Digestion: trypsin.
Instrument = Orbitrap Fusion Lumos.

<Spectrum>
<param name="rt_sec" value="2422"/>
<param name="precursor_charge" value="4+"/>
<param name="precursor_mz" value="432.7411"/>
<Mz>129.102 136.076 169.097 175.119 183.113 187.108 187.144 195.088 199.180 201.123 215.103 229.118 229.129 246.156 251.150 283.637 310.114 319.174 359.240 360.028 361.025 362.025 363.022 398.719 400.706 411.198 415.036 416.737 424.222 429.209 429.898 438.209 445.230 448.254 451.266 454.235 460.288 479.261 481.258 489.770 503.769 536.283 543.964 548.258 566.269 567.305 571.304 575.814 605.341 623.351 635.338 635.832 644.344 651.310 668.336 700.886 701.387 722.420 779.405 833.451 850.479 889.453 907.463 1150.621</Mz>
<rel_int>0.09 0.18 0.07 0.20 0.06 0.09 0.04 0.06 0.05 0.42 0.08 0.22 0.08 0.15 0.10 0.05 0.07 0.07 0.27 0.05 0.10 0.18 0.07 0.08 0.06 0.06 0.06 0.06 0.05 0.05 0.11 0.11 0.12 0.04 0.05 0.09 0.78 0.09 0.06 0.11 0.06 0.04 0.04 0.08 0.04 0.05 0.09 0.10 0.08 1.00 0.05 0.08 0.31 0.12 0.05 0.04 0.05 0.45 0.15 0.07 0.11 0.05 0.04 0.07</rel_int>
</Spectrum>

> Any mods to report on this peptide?
None to report.

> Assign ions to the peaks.
y1+ +R 175.119, y2+ +A 246.156, y3+ +L 359.240, y4+ +T 460.288, y5+ +Y 623.351, y6+ +V 722.420, y7+ +Q 850.479, y10+ +GDK 1150.621, y10++ 575.814, y11++ +H 644.344, y11+++ 429.898, y12++ +L 700.886, b2+ +VD 215.103, b9++ 503.769, y2-NH3+ 229.129, y5-H2O+ 605.341, y7-NH3+ 833.451, y7-H2O++ 416.737, y10-NH3++ 567.305, y11-H2O++ 635.338, y11-NH3++ 635.832, a2+ 187.108, int(HG) 195.088, int(DL-CO) 201.123, int(DL) 229.118, int(LH) 251.150, int(HGD) 310.114, int(GDKQ) 429.209, int(HGDK) 438.209, int(DLLH) 479.261, imm(Y) 136.076, y12++ isotope 701.387

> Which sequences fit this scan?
{"VDLLHGDKQVYTLAR": "99%"}

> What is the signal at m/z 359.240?
m/z 359.240 is labelled y3+, which refers to the last 3 residues (LAR), charge 1+.

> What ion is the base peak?
Identity of m/z 623.351: y5+ - the last 5 residues (YTLAR), charge 1+.

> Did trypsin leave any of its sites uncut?
Missed cleavages: 1; C-terminal to K8.

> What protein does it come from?
RNase E specificity factor CsrD (csrD, P13518), residues 77 to 91.